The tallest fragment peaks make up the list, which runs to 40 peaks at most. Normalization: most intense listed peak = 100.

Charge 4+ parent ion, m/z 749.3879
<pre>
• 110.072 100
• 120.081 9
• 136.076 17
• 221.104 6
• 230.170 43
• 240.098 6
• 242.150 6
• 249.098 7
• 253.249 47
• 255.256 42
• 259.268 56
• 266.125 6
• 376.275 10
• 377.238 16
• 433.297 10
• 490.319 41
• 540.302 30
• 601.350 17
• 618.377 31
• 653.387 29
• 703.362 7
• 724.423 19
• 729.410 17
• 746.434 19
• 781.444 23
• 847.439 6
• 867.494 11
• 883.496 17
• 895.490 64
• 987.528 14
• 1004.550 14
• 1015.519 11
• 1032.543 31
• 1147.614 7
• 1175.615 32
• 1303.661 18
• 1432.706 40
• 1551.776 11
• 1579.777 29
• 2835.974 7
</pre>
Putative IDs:
1. (tmt)-FYLAGNHE(me)QEFLQYQHQQGGK(tmt) (prob. 90%)
Modified residues: a TMT 6/10/11-plex tag on the N-terminus, methylation on E8 and a TMT 6/10/11-plex tag on K21; Molecular formula: C131[13C]8H202N34[15N]2O38; Calculated monoisotopic mass: 2993.5190 Da; Precursor error: +1.2 ppm; Share of listed intensity explained: 78%; Bond coverage: 17 of 20; Precursor neutral mass: 2993.522 Da; Order taken from the database: L12-Q15
Ion assignments:
<pre>
• 110.072 100 H immonium
• 120.081 9 F immonium
• 136.076 17 Y immonium
• 221.104 6 ?
• 230.170 43 whole tag
• 240.098 6 ?
• 242.150 6 int. LQ
• 249.098 7 ?
• 253.249 47 ?
• 255.256 42 ?
• 259.268 56 ?
• 266.125 6 int. QH
• 376.275 10 y1
• 377.238 16 b1
• 433.297 10 y2
• 490.319 41 y3
• 540.302 30 b2
• 601.350 17 y4-NH3
• 618.377 31 y4
• 653.387 29 b3
• 703.362 7 ?
• 724.423 19 b4
• 729.410 17 y5-NH3
• 746.434 19 y5
• 781.444 23 b5
• 847.439 6 ?
• 867.494 11 a6
• 883.496 17 y6
• 895.490 64 b6
• 987.528 14 ?
• 1004.550 14 a7
• 1015.519 11 b7-NH3
• 1032.543 31 b7
• 1147.614 7 a8
• 1175.615 32 b8
• 1303.661 18 b9
• 1432.706 40 b10
• 1551.776 11 a11
• 1579.777 29 b11
• 2835.974 7 ?
</pre>

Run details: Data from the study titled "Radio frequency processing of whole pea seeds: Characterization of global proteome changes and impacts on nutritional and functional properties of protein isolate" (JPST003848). The sample originates from Lathyrus oleraceus subsp. oleraceus. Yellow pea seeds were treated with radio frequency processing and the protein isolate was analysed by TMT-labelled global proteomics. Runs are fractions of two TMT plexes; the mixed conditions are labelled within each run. The sample: material: seed protein isolate. Peptides were produced with trypsin as the protease. The instrument used was Q Exactive.